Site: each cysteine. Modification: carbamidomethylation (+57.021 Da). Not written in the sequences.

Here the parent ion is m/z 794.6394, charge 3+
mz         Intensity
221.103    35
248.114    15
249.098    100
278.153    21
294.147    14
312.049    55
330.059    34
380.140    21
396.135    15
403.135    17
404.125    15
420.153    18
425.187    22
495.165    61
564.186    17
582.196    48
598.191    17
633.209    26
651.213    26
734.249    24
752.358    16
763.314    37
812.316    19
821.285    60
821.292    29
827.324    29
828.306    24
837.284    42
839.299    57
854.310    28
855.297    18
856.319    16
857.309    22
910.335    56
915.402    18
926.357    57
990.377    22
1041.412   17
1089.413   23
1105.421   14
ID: QHMDSSTSAASSSN[+0.9840]YCNQMM[+15.9949]K, 0.50; or QHMDSSTSAASSSN[+0.9840]YCNQM[+15.9949]MK, 0.30
Assigned peaks for the leading candidate:
248.11,b2-H2O
249.10,b2-NH3
294.15,y2
380.14,b3-NH3
403.14,int(CNQ)
425.19,y3
495.17,b4-NH3
582.20,b5-NH3
827.32,y6
856.32,b8-H2O
857.31,b8-NH3
990.38,y7
1041.41,y8-CH4SO
1105.42,y8

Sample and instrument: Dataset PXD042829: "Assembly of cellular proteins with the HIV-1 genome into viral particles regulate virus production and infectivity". The origin of the sample is Homo sapiens. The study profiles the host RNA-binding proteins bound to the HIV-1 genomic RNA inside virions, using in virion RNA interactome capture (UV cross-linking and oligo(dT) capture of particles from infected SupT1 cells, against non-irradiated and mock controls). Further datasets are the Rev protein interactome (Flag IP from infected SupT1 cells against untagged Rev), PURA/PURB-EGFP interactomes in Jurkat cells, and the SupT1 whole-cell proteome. Digestion protease: trypsin. The data come from Q Exactive. Processing: isotope clusters collapsed and converted to charge 1; other peaks left as measured.